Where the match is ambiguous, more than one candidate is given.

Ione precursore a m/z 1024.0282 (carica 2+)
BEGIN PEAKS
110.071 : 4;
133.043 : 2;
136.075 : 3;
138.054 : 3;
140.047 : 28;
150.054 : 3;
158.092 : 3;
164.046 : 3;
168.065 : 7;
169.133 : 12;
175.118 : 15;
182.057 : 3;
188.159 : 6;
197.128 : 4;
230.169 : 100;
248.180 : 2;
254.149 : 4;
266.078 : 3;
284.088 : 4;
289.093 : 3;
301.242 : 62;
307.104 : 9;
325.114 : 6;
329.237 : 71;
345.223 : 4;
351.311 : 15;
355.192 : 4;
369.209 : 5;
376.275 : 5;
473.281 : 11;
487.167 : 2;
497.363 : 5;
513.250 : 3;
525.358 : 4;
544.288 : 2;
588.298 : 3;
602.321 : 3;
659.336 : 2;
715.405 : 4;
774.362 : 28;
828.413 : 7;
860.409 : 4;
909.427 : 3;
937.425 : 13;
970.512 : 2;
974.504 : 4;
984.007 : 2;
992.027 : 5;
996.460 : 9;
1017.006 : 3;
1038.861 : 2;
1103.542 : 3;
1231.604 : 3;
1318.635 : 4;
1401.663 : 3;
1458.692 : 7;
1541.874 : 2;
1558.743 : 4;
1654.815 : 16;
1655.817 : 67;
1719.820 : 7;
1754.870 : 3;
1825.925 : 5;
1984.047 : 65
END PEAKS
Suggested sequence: [+229.1629]-VPVGM[+15.9949]SQEC[+57.0215]VLEQGLR
P(correct): 99%
Other candidates: none in contention
Chemical formula: C83[13C]4H148N23[15N]O28S2
Theoretical neutral mass: 2046.0441 Da
Precursor error: -1.1 ppm
Bonds covered: 11 of 15
Protein: FAS1 domain-containing protein (NEMVEDRAFT_v1g238669, A7RJ38)
Organism: Nematostella vectensis
Marked peaks: 175.118 y1; 345.223 y3; 473.281 y4; 602.321 y5; 715.405 y6; 974.504 y8; 1103.542 y9; 1231.604 y10; 1318.635 y11; 329.237 b1; 525.358 b3; 158.092 y1-NH3; 1401.663 y12-CH4SO; 1458.692 y13-CH4SO; 1654.815 y15-CH4SO; 301.242 a1; 497.363 a3; 992.027 precursor-CH4SO(2+); 254.149 internal PVG; 133.043 imm(C(cam)); 230.169 tag ion

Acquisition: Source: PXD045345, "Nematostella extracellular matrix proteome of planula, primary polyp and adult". The sample originates from Nematostella vectensis. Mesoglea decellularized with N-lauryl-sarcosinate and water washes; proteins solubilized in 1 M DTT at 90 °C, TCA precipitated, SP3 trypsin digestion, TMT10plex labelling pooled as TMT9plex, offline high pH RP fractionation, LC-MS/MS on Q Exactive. Sample details: material: decellularized mesoglea (extracellular matrix). The protease used was trypsin. The instrument used was Q Exactive.